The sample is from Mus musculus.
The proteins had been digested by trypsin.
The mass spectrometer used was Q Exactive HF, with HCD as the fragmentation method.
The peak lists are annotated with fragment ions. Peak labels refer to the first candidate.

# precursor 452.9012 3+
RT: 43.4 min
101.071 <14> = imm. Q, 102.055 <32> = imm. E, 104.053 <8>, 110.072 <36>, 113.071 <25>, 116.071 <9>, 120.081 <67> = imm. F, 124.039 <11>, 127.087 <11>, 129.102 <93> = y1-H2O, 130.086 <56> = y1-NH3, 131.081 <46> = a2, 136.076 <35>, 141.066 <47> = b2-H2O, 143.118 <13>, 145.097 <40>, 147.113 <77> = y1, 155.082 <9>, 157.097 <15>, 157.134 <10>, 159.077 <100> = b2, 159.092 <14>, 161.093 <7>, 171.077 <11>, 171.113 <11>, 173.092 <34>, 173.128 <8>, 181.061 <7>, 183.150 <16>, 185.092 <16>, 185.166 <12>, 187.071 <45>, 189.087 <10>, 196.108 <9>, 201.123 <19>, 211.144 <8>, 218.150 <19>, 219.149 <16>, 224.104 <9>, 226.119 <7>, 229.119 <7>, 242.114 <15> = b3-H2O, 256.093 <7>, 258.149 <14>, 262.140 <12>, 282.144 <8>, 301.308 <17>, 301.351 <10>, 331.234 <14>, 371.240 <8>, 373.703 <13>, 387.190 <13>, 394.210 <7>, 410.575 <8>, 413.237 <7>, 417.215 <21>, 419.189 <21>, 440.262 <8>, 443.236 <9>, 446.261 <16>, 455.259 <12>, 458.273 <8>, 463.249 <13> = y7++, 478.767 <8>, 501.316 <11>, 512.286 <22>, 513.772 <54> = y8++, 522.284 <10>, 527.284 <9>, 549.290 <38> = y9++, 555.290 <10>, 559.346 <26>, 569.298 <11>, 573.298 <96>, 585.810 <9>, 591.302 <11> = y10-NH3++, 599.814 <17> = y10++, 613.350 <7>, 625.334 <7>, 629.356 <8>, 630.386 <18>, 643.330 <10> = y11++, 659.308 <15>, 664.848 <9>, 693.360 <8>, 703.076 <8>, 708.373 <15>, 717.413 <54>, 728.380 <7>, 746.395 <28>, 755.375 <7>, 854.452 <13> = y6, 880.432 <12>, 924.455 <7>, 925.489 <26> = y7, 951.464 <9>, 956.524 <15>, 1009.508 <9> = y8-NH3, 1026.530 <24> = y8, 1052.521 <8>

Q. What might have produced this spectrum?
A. ASTATAERFFQK [99%]
Apparently also in the isolation window: RTLSDPPSPLPHGPPNK, 4+, precursor 453.25. Ions: b3 = 371.240; y4 = 455.259; b4 = 458.273; y5 = 512.286; b5 = 573.298; y7 = 746.395